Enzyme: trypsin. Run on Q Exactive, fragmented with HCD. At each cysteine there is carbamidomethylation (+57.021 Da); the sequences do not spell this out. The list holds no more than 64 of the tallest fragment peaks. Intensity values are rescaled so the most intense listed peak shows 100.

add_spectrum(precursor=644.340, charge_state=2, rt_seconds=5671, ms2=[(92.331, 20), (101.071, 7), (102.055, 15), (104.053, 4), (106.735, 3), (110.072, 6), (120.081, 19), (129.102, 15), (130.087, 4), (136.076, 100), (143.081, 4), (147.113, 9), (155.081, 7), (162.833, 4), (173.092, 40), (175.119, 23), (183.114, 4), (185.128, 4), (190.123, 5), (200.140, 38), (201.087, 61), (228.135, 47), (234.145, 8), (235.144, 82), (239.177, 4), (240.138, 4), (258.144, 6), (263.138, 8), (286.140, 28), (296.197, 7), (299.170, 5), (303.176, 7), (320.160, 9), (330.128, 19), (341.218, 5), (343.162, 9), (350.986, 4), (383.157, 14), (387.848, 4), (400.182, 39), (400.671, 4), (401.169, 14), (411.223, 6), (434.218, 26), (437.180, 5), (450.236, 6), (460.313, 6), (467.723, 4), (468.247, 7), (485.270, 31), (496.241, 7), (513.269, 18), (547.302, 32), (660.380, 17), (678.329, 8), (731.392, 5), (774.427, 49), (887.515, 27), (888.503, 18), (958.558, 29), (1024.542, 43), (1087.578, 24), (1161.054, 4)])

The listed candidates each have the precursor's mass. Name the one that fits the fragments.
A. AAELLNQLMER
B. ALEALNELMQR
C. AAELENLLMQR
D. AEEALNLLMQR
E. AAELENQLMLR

Answer: D
The counts of b and y ions that match are 2 for A, 5 for B, 7 for C, 12 for D and 4 for E.

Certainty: 99%
Annotated peaks:
| m/z | ion |
|---|---|
| 175.119 | y1 |
| 303.176 | y2 |
| 434.218 | y3 |
| 547.302 | y4 |
| 660.380 | y5 |
| 774.427 | y6 |
| 887.515 | y7 |
| 958.558 | y8 |
| 1087.578 | y9 |
| 201.087 | b2 |
| 330.128 | b3 |
| 401.169 | b4 |
| 383.157 | b4-H2O |
| 496.241 | b5-H2O |
| 173.092 | a2 |
| 299.170 | int. ALN |
| 341.218 | int. LNL |
| 101.071 | immonium Q |
| 102.055 | immonium E |
| 104.053 | immonium M |